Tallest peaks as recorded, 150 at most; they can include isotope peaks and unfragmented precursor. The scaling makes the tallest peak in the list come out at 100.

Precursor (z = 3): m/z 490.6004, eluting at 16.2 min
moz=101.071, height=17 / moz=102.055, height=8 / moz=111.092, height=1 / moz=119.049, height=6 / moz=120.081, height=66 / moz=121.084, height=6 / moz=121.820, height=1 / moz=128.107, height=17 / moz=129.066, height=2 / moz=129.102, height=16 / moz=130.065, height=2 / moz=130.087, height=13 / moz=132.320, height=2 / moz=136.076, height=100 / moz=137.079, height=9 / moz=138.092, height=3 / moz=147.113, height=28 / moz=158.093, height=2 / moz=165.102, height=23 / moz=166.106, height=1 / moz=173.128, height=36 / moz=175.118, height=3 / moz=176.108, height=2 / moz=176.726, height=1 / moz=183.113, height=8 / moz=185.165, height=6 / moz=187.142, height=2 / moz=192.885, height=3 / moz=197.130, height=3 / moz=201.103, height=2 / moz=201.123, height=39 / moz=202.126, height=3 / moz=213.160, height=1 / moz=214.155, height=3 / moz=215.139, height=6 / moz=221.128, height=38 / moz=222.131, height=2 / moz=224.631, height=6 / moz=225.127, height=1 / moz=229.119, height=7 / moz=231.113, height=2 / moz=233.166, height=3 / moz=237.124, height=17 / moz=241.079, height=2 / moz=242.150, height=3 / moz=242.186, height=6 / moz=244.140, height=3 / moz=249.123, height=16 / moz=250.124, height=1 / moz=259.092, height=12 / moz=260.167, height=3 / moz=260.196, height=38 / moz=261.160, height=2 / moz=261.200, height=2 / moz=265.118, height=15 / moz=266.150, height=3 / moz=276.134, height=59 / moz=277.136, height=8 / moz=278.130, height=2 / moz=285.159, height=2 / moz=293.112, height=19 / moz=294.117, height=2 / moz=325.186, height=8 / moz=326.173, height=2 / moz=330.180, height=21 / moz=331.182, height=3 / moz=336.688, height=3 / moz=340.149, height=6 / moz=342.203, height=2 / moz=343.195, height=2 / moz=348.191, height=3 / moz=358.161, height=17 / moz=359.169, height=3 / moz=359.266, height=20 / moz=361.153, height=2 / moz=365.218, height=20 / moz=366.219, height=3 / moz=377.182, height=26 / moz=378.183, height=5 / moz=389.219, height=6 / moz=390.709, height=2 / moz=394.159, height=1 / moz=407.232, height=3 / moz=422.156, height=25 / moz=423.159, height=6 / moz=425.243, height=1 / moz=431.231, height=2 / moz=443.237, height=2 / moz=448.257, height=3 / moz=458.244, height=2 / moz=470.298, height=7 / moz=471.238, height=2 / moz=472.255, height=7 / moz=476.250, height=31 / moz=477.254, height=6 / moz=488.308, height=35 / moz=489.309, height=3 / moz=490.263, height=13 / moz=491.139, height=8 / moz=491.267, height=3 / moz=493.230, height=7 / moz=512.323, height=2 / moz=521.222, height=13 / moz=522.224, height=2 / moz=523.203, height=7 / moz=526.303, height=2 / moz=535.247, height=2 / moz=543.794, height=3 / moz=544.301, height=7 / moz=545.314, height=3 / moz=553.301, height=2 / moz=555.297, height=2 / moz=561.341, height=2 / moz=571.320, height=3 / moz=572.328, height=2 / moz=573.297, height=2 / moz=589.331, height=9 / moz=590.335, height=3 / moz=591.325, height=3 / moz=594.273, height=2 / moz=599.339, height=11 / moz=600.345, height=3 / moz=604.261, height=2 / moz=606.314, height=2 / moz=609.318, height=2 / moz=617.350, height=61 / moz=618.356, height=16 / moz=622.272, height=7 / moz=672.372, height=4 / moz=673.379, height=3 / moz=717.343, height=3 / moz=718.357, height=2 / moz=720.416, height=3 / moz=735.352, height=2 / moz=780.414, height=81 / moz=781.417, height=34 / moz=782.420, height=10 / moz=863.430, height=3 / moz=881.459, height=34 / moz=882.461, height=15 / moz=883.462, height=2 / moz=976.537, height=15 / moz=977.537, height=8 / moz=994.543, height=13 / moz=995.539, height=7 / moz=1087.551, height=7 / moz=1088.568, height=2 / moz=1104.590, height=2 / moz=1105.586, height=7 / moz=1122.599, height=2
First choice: VTFQLTYEEVLK (0.99)
Modified residues: none; Elemental formula: C69H108N14O21; Precursor error: -1.3 ppm; Protein match: Inter-alpha-trypsin inhibitor heavy chain H1 (ITIH1, P19827); Location: 158-169; Taxon: Homo sapiens; Order not shown by the fragments: V1-T2
Matched peaks:
immonium Q: 101.071
immonium E: 102.055
immonium F: 120.081
immonium F M+1: 121.084
y1-H2O: 129.102
y1-NH3: 130.087
immonium Y: 136.076
immonium Y M+1: 137.079
y1: 147.113
a2: 173.128
b2-H2O: 183.113
int(VL-CO): 185.165
int(LT-CO): 187.142
int(LT-H2O): 197.130
b2: 201.123
b2 M+1: 202.126
int(VL): 213.160
int(QL-CO): 214.155
int(LT): 215.139
int(TF-CO): 221.128
int(TF-CO) M+1: 222.131
int(EV): 229.119
int(TF-H2O): 231.113
int(TY-CO): 237.124
int(QL): 242.150
y2-H2O: 242.186
int(TF): 249.123
int(TF) M+1: 250.124
int(EE): 259.092
y2: 260.196
y2 M+1: 261.200
int(TY): 265.118
int(FQ): 276.134
int(FQ) M+1: 277.136
int(YE): 293.112
int(YE) M+1: 294.117
int(QLT-H2O): 325.186
b3-H2O: 330.180
b3-H2O M+1: 331.182
int(EEV-H2O): 340.149
int(EVL): 342.203
int(QLT): 343.195
b3: 348.191
int(EEV): 358.161
int(TFQ-H2O): 359.169
y3: 359.266
int(TFQ): 377.182
int(TFQ) M+1: 378.183
int(FQL): 389.219
y6++: 390.709
int(TYE): 394.159
int(YEE): 422.156
int(YEE) M+1: 423.159
a4: 448.257
b4-H2O: 458.244
y4-H2O: 470.298
b4: 476.250
b4 M+1: 477.254
y4: 488.308
y4 M+1: 489.309
int(TFQL): 490.263
int(TFQL) M+1: 491.267
int(YEEV): 521.222
int(YEEV) M+1: 522.224
int(TYEE): 523.203
a5: 561.341
b5-H2O: 571.320
b5-H2O M+1: 572.328
b5: 589.331
b5 M+1: 590.335
y5-H2O: 599.339
y5-H2O M+1: 600.345
y5: 617.350
y5 M+1: 618.356
b6-H2O: 672.372
b6-H2O M+1: 673.379
y6: 780.414
y6 M+1: 781.417
y6 M+2: 782.420
y7: 881.459
y7 M+1: 882.461
y7 M+2: 883.462
y8-H2O: 976.537
y8-H2O M+1: 977.537
y8: 994.543
y8 M+1: 995.539
y9-H2O: 1104.590
y9-NH3: 1105.586
y9: 1122.599

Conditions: Taxonomy: Homo sapiens. Plasma or serum proteins digested (trypsin) in an automatable workflow; some samples depleted and fractionated by basic reversed-phase; single-run 20 min gradient LC-MS/MS on Q Exactive instruments with label-free quantification. Enzyme: trypsin. Dissociation method: HCD.